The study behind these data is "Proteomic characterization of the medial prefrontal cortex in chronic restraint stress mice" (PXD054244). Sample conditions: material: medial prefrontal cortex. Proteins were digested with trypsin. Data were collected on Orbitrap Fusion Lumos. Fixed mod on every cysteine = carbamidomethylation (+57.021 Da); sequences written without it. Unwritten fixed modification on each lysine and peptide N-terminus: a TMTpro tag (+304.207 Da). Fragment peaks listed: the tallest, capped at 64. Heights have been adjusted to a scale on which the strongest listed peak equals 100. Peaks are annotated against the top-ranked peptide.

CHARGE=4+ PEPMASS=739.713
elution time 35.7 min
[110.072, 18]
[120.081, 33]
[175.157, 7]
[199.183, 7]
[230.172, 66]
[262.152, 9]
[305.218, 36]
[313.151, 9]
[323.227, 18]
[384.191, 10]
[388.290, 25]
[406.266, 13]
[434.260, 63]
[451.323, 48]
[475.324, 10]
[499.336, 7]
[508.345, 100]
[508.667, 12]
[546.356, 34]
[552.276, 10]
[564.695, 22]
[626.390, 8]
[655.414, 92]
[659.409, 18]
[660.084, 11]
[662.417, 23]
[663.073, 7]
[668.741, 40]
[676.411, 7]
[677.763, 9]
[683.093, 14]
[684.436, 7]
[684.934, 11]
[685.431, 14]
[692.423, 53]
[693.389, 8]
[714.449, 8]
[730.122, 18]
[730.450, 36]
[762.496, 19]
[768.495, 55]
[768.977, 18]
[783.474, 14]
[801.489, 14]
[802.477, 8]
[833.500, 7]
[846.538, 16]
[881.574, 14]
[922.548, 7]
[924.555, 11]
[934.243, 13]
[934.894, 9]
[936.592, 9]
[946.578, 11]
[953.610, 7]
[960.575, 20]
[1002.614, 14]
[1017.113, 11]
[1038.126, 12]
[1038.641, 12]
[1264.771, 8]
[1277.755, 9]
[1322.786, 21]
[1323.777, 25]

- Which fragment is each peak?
  451.323 y1 +K; 508.345 y2 +G; 655.414 y3 +F; 768.495 y4 +L; 881.574 y5 +L; 1264.771 y9; 434.260 b1 +E; 762.496 b5^2+; 508.667 b5^3+; 846.538 b7^2+ +PA; 564.695 b7^3+; 1002.614 b10^2+ +PSQ; 668.741 b10^3+; 1038.126 b11^2+ +A; 692.423 b11^3+; 730.122 b12^3+ +L; 659.409 y10-H2O^2+; 406.266 a1; 313.151 internal PSQ; 384.191 internal APSQ; 120.081 immonium F; 305.218 cleaved tag; 730.450 b12^3+ isotope

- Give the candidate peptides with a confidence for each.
  EPQKKPAPSQALLFGK
Probability: 0.99
Also possible: none

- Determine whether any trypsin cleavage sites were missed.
  Yes, 1: after K4.

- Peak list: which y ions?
  y1, y2, y3, y4, y5 and y9.